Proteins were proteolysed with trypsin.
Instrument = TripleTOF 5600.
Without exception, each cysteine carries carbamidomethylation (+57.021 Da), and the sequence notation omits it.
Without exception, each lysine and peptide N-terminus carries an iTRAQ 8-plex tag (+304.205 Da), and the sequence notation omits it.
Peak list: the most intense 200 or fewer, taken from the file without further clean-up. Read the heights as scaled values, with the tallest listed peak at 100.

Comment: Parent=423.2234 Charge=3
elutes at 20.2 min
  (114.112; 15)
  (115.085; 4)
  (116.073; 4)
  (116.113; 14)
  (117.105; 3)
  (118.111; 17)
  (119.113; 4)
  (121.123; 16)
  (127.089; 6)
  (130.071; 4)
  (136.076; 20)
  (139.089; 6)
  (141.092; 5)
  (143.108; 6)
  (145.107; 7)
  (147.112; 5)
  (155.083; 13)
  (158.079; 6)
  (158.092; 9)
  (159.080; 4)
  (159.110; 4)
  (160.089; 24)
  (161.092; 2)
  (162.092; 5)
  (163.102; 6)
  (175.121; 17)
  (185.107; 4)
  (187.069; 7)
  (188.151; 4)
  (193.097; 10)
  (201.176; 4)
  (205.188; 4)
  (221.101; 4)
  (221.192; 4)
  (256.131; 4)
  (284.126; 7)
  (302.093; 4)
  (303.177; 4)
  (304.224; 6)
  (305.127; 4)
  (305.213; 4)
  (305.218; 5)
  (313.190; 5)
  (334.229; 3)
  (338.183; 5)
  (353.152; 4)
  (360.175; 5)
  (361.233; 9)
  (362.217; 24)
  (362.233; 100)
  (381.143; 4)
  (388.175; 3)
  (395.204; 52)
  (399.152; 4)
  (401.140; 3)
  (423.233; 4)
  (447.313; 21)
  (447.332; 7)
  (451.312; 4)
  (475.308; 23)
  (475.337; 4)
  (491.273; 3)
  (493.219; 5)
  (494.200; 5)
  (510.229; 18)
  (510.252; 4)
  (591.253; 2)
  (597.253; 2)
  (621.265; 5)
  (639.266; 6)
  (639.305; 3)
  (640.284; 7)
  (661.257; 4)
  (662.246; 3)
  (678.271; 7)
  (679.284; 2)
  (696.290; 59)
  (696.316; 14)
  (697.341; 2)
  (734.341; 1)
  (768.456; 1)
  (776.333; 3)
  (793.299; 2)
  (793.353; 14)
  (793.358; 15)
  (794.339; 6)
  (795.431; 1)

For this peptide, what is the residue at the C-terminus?
Arginine, R.

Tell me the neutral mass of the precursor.
1266.648 Da, i.e. (m/z − 1.00728) × 3.

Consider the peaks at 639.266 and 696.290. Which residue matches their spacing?
The peaks are 57.024 apart, matching glycine (G) with residue mass 57.021.

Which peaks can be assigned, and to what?
362.233 = b1 | 696.290 = y6 | 395.204 = y3 | 136.076 = immonium Y | 510.229 = y4 | 118.111 = reporter ion | 175.121 = y1 | 121.123 = reporter ion | 114.112 = reporter ion | 793.353 = y7 | 116.113 = reporter ion | 155.083 = int PG | 158.092 = y1-NH3 | 284.126 = int PGE | 678.271 = y6-H2O | 639.266 = y5 | 338.183 = y2 | 621.265 = y5-H2O | 119.113 = reporter ion | 305.213 = cleaved tag | 399.152 = int PGED | 117.105 = reporter ion | 388.175 = y7-H2O²⁺ | 776.333 = y7-NH3

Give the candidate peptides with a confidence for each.
GIPGEDGYR, very high